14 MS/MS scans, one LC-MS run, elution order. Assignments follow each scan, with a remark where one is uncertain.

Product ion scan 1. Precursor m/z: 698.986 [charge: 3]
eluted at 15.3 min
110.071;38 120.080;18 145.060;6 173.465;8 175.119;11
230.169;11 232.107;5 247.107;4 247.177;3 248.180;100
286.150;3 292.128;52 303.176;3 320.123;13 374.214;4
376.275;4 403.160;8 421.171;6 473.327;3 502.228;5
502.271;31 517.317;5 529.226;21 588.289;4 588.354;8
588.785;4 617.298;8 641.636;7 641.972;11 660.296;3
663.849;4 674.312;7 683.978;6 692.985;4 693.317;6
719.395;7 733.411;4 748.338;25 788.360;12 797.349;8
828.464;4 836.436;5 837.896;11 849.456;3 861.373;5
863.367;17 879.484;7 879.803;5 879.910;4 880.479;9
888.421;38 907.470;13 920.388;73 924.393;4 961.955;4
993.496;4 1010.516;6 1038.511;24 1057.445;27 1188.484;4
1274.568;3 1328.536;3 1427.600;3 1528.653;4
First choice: (tmt)-D(cam)FTVSAMHGDMDQAQR
Assignment confidence: moderate
Explained peaks: 175.12 [y1+], 303.18 [y2+], 374.21 [y3+], 502.27 [y4+], 617.30 [y5+], 748.34 [y6+], 863.37 [y7+], 920.39 [y8+], 1057.45 [y9+], 529.23 [y9++], 1188.48 [y10+], 836.44 [b5+], 907.47 [b6+], 1038.51 [b7+], 588.29 [b8++], 674.31 [b10++], 797.35 [b12++], 861.37 [b13++], 286.15 [y2-NH3+], 1328.54 [y12-H2O+], 1427.60 [y13-H2O+], 1528.65 [y14-H2O+], 1010.52 [a7+], 692.99 [precursor-H2O+++], 693.32 [precursor-NH3+++], 110.07 [imm(H)], 120.08 [imm(F)], 230.17 [intact tag], 588.79 [b8++ isotope]

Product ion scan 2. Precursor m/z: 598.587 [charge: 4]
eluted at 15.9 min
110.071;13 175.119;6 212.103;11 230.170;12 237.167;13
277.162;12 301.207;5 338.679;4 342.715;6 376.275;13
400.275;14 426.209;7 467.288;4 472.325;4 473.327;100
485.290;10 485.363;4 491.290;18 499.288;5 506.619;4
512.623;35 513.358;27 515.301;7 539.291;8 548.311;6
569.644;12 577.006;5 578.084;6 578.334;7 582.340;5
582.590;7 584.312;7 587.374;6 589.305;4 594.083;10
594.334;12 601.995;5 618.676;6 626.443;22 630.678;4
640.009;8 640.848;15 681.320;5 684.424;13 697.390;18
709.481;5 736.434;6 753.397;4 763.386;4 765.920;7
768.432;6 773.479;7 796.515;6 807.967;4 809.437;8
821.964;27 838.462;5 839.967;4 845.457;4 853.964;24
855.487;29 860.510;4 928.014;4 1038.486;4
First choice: (tmt)-AVILM(ox)SHLGRPN(deam)GNPNPK(tmt) as its M+1 isotope
Assignment confidence: high
Chemical formula: C99[13C]8H178N28[15N]2O29S
Monoisotopic mass: 2389.3306 Da
Explained peaks: 376.28 [y1+], 473.33 [y2+], 237.17 [y2++], 587.37 [y3+], 684.42 [y4+], 342.72 [y4++], 855.49 [y6+], 640.85 [y10++], 697.39 [y11++], 765.92 [y12++], 809.44 [y13++], 301.21 [b1+], 400.28 [b2+], 513.36 [b3+], 626.44 [b4+], 773.48 [b5+], 860.51 [b6+], 499.29 [b7++], 768.43 [b12++], 512.62 [b12+++], 853.96 [b14++], 569.64 [b14+++], 602.00 [b15+++], 640.01 [b16+++], 838.46 [y6-NH3+], 709.48 [b5-CH4SO+], 796.52 [b6-CH4SO+], 845.46 [b14-NH3++], 485.36 [a3+], 582.34 [precursor-CH4SO++++], 594.08 [precursor-NH3++++], 212.10 [internal-NP], 426.21 [internal-GRPN(deam)], 110.07 [imm(H)], 230.17 [intact tag], 582.59 [precursor-CH4SO++++ isotope], 594.33 [precursor-NH3++++ isotope]

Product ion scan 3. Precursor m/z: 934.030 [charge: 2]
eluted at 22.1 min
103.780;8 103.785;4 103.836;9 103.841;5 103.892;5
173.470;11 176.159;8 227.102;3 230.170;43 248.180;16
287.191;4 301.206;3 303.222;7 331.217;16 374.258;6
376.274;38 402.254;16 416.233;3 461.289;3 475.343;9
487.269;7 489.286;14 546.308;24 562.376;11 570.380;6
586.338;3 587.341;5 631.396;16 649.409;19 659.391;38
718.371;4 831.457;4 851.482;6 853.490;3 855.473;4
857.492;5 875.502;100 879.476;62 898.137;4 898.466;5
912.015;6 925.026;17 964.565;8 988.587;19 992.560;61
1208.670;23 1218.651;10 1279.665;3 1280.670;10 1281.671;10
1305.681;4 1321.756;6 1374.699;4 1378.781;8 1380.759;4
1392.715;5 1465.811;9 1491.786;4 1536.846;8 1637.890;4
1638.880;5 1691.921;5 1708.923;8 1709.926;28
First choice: not identified

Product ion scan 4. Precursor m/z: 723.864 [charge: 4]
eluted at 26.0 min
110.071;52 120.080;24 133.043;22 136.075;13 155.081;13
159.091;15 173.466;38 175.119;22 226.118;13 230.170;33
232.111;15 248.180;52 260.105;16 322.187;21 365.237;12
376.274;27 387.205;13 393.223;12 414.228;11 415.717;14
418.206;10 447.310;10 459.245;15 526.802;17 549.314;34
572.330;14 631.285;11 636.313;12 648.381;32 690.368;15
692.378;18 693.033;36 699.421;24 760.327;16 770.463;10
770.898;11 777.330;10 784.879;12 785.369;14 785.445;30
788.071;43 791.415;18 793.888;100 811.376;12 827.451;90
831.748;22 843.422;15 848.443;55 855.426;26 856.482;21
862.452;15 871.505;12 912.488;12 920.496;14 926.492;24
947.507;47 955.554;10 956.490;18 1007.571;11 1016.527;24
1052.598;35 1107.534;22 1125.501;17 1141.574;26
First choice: (tmt)-M(ox)LEATGVC(cam)VVPGSGFGQEPGTLHFR as its M+1 isotope
Assignment confidence: very high
Chemical formula: C124[13C]4H200N33[15N]O38S2
Monoisotopic mass: 2890.4309 Da
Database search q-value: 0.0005
Explained peaks: 175.12 [y1+], 322.19 [y2+], 459.25 [y3+], 572.33 [y4+], 827.45 [y7+], 414.23 [y7++], 956.49 [y8+], 1141.57 [y10+], 793.89 [y15++], 843.42 [y16++], 690.37 [b4+], 791.42 [b5+], 848.44 [b6+], 947.51 [b7+], 1107.53 [b8+], 636.31 [y11-NH3++], 784.88 [y15-H2O++], 785.37 [y15-NH3++], 155.08 [internal-PG], 232.11 [internal-VC(cam)-CO], 260.11 [internal-VC(cam)], 110.07 [imm(H)], 120.08 [imm(F)], 133.04 [imm(C(cam))], 230.17 [intact tag]

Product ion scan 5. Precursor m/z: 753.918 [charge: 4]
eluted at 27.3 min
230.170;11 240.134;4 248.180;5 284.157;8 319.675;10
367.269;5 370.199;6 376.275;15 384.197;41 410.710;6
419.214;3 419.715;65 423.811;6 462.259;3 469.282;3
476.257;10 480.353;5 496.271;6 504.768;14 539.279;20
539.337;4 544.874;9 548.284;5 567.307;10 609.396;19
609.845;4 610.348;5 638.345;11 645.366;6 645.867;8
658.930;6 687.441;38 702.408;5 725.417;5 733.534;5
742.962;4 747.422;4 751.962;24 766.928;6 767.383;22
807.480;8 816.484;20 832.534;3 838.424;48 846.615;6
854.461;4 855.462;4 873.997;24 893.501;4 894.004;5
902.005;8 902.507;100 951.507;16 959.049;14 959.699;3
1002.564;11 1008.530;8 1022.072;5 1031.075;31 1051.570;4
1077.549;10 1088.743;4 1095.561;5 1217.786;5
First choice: (tmt)-HEAAEALGSLGDEEGVEEILK(tmt)K(tmt) as its M+1 isotope
Assignment confidence: very high
Chemical formula: C123[13C]12H222N29[15N]3O44
Monoisotopic mass: 3010.6431 Da
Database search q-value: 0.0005
Explained peaks: 376.28 [y1+], 733.53 [y2+], 367.27 [y2++], 846.62 [y3+], 423.81 [y3++], 959.70 [y4+], 480.35 [y4++], 1088.74 [y5+], 544.87 [y5++], 1217.79 [y6+], 609.40 [y6++], 658.93 [y7++], 687.44 [y8++], 751.96 [y9++], 816.48 [y10++], 874.00 [y11++], 902.51 [y12++], 959.05 [y13++], 1002.56 [y14++], 1031.08 [y15++], 725.42 [y16+++], 496.27 [b2+], 567.31 [b3+], 284.16 [b3++], 638.35 [b4+], 319.68 [b4++], 767.38 [b5+], 384.20 [b5++], 838.42 [b6+], 419.72 [b6++], 951.51 [b7+], 476.26 [b7++], 1008.53 [b8+], 504.77 [b8++], 1095.56 [b9+], 548.28 [b9++], 742.96 [y9-H2O++], 807.48 [y10-H2O++], 893.50 [y12-H2O++], 1022.07 [y15-H2O++], 410.71 [b6-H2O++], 1077.55 [b9-H2O+], 539.28 [b9-H2O++], 610.35 [a4+], 230.17 [intact tag], 894.00 [y12-H2O++ isotope]

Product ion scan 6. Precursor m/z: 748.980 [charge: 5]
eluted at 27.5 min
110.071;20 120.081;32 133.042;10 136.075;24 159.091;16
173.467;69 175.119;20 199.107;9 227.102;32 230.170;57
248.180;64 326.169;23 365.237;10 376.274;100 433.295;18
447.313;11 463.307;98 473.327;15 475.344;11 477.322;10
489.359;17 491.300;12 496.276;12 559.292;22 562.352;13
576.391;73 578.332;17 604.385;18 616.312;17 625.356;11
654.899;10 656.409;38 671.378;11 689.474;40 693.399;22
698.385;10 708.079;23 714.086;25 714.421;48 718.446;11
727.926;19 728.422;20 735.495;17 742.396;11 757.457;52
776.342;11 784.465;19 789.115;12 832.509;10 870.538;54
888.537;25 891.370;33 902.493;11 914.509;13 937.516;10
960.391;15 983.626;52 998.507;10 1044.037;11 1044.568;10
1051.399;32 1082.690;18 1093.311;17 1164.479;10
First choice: (tmt)-EAEGC(cam)DC(cam)LQGFQITHSLGGGTGAGM(ox)GTLLISK(tmt) as its M+1 isotope
Assignment confidence: high
Chemical formula: C152[13C]8H261N41[15N]2O53S3
Monoisotopic mass: 3738.8421 Da
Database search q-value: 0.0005
Explained peaks: 376.27 [y1+], 463.31 [y2+], 576.39 [y3+], 689.47 [y4+], 559.29 [b3+], 616.31 [b4+], 776.34 [b5+], 891.37 [b6+], 1051.40 [b7+], 1164.48 [b8+], 110.07 [imm(H)], 120.08 [imm(F)], 133.04 [imm(C(cam))], 230.17 [intact tag]

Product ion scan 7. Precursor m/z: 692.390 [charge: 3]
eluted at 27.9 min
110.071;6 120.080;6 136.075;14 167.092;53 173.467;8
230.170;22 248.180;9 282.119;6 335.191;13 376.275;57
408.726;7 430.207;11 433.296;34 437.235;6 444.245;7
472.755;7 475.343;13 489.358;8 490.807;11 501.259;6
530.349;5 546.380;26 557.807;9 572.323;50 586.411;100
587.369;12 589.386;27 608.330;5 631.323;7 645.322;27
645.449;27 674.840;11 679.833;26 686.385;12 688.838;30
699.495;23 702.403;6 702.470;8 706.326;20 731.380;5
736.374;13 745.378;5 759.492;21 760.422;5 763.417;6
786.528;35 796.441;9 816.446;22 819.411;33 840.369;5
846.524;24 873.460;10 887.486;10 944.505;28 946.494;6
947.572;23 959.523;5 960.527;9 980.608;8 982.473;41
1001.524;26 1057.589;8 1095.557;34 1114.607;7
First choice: (tmt)-SMEEIYLH(cam)SLPIK(tmt)
Assignment confidence: high
Chemical formula: C89[13C]8H157N19[15N]2O26S
Monoisotopic mass: 2074.1538 Da
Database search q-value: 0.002
Explained peaks: 376.28 [y1+], 489.36 [y2+], 586.41 [y3+], 699.50 [y4+], 786.53 [y5+], 980.61 [y6+], 490.81 [y6++], 706.33 [b4+], 819.41 [b5+], 982.47 [b6+], 1095.56 [b7+], 645.32 [b8++], 688.84 [b9++], 745.38 [b10++], 679.83 [b9-H2O++], 736.37 [b10-H2O++], 686.39 [precursor-H2O+++], 282.12 [internal-H(cam)S], 110.07 [imm(H)], 136.08 [imm(Y)], 230.17 [intact tag]

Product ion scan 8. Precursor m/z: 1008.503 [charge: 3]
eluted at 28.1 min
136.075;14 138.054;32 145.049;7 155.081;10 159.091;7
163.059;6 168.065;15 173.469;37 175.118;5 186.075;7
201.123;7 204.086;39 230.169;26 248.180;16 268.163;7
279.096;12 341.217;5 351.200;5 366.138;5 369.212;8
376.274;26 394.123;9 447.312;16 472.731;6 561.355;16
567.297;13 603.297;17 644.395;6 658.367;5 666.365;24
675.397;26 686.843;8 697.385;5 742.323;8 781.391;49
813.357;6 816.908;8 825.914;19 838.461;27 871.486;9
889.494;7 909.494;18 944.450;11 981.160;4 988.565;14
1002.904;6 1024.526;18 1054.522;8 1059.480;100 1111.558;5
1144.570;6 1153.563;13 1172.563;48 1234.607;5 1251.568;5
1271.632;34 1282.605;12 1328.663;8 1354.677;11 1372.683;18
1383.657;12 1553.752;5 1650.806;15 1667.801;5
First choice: (tmt)-SSYVDYDLVTPGLTEEDAYNNAK(tmt) as its M+1 isotope
Assignment confidence: very high
Chemical formula: C128[13C]8H206N28[15N]2O47
Monoisotopic mass: 3021.4861 Da
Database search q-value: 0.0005
Explained peaks: 376.27 [y1+], 447.31 [y2+], 561.36 [y3+], 675.40 [y4+], 838.46 [y5+], 909.49 [y6+], 1024.53 [y7+], 1153.56 [y8+], 1282.61 [y9+], 1383.66 [y10+], 1553.75 [y12+], 1650.81 [y13+], 825.91 [y13++], 567.30 [b3+], 666.37 [b4+], 781.39 [b5+], 944.45 [b6+], 1059.48 [b7+], 1172.56 [b8+], 1271.63 [b9+], 1372.68 [b10+], 658.37 [y4-NH3+], 816.91 [y13-H2O++], 1354.68 [b10-H2O+], 1144.57 [a8+], 155.08 [internal-PG], 201.12 [internal-VT], 268.16 [internal-PGL], 279.10 [internal-DY], 369.21 [internal-TPGL], 394.12 [internal-DYD], 136.08 [imm(Y)], 230.17 [intact tag]

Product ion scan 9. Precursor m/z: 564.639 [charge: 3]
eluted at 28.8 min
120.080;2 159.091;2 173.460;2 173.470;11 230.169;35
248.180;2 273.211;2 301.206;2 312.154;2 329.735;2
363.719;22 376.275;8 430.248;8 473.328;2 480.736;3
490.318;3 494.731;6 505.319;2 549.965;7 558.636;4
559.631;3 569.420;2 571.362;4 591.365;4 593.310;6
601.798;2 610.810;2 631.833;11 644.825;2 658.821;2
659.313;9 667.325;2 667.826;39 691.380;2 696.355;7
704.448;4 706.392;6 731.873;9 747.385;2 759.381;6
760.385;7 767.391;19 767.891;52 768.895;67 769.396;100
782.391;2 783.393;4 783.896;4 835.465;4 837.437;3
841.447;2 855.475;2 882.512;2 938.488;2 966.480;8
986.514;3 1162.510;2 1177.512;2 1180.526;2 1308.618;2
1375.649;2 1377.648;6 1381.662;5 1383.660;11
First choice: (tmt)-AEYIMELTNK(tmt) and a sodium ion in place of a proton (+21.982 Da), position not fixed by the fragments
Assignment confidence: low
Explained peaks: 376.28 [y1+], 490.32 [y2+], 591.37 [y3+], 704.45 [y4+], 855.48 [y5+], 986.51 [y6+], 631.83 [y8++], 696.36 [y9++], 301.21 [b1+], 430.25 [b2+], 593.31 [b3+], 706.39 [b4+], 837.44 [b5+], 273.21 [a1+], 558.64 [precursor-H2O+++], 230.17 [intact tag]

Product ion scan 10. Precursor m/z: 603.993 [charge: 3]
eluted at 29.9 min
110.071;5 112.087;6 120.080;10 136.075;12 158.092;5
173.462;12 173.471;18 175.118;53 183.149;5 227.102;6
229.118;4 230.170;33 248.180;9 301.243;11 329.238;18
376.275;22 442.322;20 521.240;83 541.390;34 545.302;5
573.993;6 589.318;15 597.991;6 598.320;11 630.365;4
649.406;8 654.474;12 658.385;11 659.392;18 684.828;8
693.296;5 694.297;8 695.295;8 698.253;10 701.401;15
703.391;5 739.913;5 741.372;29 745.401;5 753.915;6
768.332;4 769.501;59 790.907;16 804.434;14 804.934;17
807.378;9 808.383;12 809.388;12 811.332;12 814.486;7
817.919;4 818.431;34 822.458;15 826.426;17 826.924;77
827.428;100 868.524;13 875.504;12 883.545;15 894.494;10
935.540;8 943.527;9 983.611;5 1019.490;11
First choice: no reliable match

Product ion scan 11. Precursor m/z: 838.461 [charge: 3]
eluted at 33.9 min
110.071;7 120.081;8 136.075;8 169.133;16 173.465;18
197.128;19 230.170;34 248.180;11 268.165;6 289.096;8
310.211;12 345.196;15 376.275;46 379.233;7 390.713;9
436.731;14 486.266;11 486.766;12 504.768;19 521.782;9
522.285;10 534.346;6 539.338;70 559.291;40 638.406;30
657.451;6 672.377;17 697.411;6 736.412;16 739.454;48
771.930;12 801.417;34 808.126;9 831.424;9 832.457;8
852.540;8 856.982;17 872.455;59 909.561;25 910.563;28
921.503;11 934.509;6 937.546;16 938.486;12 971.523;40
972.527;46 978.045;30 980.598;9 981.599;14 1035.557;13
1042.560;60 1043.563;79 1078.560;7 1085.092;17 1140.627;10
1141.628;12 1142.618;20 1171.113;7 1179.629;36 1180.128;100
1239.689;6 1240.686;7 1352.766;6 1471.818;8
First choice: not identified

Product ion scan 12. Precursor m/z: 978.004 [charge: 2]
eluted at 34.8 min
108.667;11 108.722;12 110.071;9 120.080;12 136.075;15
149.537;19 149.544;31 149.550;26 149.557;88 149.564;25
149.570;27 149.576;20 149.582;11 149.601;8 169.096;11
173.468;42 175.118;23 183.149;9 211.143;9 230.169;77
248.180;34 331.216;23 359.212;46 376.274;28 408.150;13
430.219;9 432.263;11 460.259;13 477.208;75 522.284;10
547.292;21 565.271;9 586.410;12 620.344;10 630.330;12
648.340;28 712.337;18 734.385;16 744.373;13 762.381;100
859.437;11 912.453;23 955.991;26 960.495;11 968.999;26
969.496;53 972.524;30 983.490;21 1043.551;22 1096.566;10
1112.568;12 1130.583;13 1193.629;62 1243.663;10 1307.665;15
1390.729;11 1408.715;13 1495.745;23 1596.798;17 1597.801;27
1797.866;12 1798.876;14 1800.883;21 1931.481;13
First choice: (tmt)-ETSTNPIASIFAW(diox)TR
Assignment confidence: high
Chemical formula: C84[13C]4H136N21[15N]O28
Monoisotopic mass: 1953.9999 Da
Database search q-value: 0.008
Explained peaks: 175.12 [y1+], 565.27 [y4+], 712.34 [y5+], 912.45 [y7+], 983.49 [y8+], 1096.57 [y9+], 1193.63 [y10+], 1307.67 [y11+], 1408.72 [y12+], 1495.75 [y13+], 1596.80 [y14+], 359.21 [b1+], 460.26 [b2+], 547.29 [b3+], 648.34 [b4+], 762.38 [b5+], 859.44 [b6+], 972.52 [b7+], 1043.55 [b8+], 1130.58 [b9+], 1243.66 [b10+], 1390.73 [b11+], 477.21 [y3-NH3+], 630.33 [b4-H2O+], 744.37 [b5-H2O+], 1112.57 [b9-H2O+], 331.22 [a1+], 432.26 [a2+], 620.34 [a4+], 734.39 [a5+], 969.00 [precursor-H2O++], 969.50 [precursor-NH3++], 183.15 [internal-PI-CO], 211.14 [internal-PI], 120.08 [imm(F)], 230.17 [intact tag], 1597.80 [y14+ isotope]

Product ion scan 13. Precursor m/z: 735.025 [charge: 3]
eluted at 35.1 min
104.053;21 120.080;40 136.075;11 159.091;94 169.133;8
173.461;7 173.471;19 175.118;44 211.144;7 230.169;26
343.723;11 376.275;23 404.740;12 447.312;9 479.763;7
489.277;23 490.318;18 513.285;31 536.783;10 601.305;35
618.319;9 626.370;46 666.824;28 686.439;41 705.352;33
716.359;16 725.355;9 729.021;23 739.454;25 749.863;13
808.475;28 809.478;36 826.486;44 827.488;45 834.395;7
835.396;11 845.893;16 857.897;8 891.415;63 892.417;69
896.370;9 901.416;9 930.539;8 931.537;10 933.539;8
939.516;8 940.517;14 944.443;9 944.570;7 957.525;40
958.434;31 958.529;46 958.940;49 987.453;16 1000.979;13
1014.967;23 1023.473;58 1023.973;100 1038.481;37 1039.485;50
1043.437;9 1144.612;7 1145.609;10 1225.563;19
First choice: none found

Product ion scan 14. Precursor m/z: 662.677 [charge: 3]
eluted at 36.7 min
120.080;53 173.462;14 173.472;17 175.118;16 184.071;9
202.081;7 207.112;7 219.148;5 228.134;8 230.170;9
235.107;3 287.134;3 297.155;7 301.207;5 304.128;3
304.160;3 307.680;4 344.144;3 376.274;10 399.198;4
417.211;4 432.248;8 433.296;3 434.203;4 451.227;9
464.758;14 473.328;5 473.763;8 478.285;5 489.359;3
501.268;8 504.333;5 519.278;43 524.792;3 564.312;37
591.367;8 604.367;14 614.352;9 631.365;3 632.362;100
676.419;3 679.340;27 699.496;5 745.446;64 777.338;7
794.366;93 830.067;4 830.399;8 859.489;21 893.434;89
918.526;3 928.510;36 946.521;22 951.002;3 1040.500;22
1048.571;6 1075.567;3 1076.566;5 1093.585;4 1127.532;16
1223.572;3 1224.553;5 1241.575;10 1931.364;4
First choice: (tmt)-AMSILNSFVN(deam)DIFER
Assignment confidence: very high
Chemical formula: C86[13C]4H141N20[15N]O27S
Monoisotopic mass: 1985.0131 Da
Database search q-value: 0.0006
Explained peaks: 175.12 [y1+], 304.16 [y2+], 451.23 [y3+], 564.31 [y4+], 679.34 [y5+], 794.37 [y6+], 893.43 [y7+], 1040.50 [y8+], 1127.53 [y9+], 1241.58 [y10+], 301.21 [b1+], 432.25 [b2+], 519.28 [b3+], 632.36 [b4+], 745.45 [b5+], 859.49 [b6+], 946.52 [b7+], 1093.59 [b8+], 287.13 [y2-NH3+], 434.20 [y3-NH3+], 777.34 [y6-NH3+], 1223.57 [y10-H2O+], 1224.55 [y10-NH3+], 501.27 [b3-H2O+], 614.35 [b4-H2O+], 928.51 [b7-H2O+], 1076.57 [b8-NH3+], 604.37 [a4+], 918.53 [a7+], 184.07 [internal-NS-H2O], 202.08 [internal-NS], 207.11 [internal-SF-CO], 228.13 [internal-LN], 235.11 [internal-SF], 344.14 [internal-N(deam)DI], 120.08 [imm(F)], 230.17 [intact tag]

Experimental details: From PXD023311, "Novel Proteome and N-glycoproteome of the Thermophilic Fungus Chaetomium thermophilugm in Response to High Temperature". The analysed material came from Thermochaetoides thermophila. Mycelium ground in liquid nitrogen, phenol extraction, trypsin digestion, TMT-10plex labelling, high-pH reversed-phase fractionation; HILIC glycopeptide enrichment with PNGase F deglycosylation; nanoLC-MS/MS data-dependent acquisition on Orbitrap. Sample conditions: strain: CGMCC 3.17990; material: mycelium; medium: CCM medium; time: 3 days growth; temperature: 30, 50 and 55 °C mixed in one TMT set; fraction: 8. The peptides come from proteins digested with trypsin. The spectra come from Q Exactive Plus, and fragmentation was by HCD.